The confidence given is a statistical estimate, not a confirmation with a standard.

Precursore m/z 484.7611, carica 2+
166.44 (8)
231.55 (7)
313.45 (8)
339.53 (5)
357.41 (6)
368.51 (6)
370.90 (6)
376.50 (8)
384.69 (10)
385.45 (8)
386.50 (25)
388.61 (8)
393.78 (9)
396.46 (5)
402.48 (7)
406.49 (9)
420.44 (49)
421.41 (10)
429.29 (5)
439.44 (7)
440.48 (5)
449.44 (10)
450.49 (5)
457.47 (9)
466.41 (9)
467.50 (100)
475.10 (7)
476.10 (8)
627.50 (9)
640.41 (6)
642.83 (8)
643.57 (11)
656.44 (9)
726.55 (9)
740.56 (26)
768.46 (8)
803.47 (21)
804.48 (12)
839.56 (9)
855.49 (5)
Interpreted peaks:
640.41  y5
768.46  y6
384.69  y6²⁺
855.49  y7
656.44  b6
803.47  b7
429.29  a4
804.48  b7 13C
Candidate: ISQQKAFF
Est. probability: 99%
Molecular formula: C46H69N11O12
Matched intensity: 16%
Backbone bonds with an ion: 5 of 7
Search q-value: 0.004
Taxon: Homo sapiens
Observed mass: 967.508 Da
Stretches of unproven order: Q4-A6

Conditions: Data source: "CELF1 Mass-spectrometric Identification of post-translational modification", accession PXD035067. Organism of origin: Homo sapiens. Experimental condition: strain: MCF-10A; material: cells, GFP-CELF1 immunoprecipitate gel band; genotype: overexpression of GFP-tagged wild-type CELF1; extract: chymotrypsin digest. Enzyme used for proteolysis: chymotrypsin. Instrument: Orbitrap Fusion Lumos (fragmentation by CID). Fragments were measured at unit resolution, so match them within 0.5 m/z.